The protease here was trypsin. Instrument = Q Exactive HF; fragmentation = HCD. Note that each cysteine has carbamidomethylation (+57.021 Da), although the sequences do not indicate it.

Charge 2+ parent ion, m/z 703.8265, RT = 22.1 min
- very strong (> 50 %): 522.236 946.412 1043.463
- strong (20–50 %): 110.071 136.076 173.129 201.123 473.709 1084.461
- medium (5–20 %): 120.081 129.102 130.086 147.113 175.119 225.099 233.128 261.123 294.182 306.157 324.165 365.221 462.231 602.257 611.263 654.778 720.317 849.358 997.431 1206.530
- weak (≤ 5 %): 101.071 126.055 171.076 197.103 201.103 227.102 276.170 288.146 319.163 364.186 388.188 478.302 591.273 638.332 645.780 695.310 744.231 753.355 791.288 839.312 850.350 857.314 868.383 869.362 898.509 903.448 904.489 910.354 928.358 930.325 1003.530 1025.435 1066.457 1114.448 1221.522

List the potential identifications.
TVYPPEEETGER
Est. probability: 0.99

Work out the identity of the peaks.
y9^2+ 522.24 | y9 1043.46 | y8 946.41 | immonium Y 136.08 | a2 173.13 | b2 201.12 | y8^2+ 473.71 | y10 1206.53 | YP-28 internal 233.13 | y7 849.36 | y6 720.32 | y1 175.12 | YP internal 261.12 | y4 462.23 | y5 591.27 | precursor-17^2+ 695.31 | PE internal 227.10 | b3 364.19